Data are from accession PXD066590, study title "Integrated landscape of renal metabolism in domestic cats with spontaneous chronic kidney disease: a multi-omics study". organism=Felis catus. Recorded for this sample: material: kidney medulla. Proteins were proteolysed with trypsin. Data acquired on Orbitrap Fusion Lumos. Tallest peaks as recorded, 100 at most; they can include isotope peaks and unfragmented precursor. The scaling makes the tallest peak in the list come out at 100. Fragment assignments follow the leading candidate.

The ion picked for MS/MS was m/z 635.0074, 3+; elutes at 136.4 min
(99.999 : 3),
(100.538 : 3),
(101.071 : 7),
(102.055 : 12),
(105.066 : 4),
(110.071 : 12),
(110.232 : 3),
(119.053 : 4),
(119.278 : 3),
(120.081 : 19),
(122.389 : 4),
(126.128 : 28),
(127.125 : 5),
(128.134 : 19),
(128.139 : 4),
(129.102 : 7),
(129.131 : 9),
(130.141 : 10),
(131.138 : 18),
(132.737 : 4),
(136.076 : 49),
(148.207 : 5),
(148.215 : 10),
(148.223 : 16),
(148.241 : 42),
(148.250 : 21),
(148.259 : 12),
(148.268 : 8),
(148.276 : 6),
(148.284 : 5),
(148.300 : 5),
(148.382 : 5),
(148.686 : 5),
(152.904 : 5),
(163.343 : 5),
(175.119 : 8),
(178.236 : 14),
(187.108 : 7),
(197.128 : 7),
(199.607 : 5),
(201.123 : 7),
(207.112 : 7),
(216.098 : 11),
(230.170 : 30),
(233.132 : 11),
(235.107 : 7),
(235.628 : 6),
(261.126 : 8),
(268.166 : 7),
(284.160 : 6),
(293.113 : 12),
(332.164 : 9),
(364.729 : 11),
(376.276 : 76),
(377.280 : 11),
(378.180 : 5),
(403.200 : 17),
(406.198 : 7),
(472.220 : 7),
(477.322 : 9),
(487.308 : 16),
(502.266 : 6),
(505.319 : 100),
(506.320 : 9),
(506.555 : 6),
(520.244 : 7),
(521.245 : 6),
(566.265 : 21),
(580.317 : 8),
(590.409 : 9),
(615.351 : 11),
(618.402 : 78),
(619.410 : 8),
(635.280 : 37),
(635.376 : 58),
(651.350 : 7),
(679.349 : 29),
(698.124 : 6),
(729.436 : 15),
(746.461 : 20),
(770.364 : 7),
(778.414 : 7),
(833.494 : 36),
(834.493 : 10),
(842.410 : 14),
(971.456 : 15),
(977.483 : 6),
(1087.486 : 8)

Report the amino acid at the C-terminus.
K, lysine.

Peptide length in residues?
Its length is 14 residues.

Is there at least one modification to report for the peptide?
Yes, oxidation on M1 and a TMT 6/10/11-plex tag on K14.

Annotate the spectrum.
101.071 imm Q
102.055 imm E
126.128 reporter ion
127.125 reporter ion
128.134 reporter ion
128.139 reporter ion
129.131 reporter ion
130.141 reporter ion
131.138 reporter ion
136.076 imm Y
187.108 int. VS
197.128 b2-CH4SO
207.112 int. AY-CO
216.098 int. SQ
230.170 whole tag
233.132 a2
235.107 int. AY
261.126 b2
268.166 b3-CH4SO
293.113 int. YE
332.164 b3
364.729 y4-H2O++
376.276 y1
377.280 y1 isotope
403.200 b4
406.198 int. LYE
487.308 y2-H2O
502.266 b5-CH4SO
505.319 y2
506.320 y2 isotope
566.265 b5
615.351 b6-CH4SO
618.402 y3
619.410 y3 isotope
651.350 a6
679.349 b6
729.436 y4-NH3
746.461 y4
778.414 b7-CH4SO
833.494 y5
834.493 y5 isotope
842.410 b7
971.456 b8

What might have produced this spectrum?
M[+15.9949]LAAYLYEVSQLEK[+229.1629]
Confidence: firm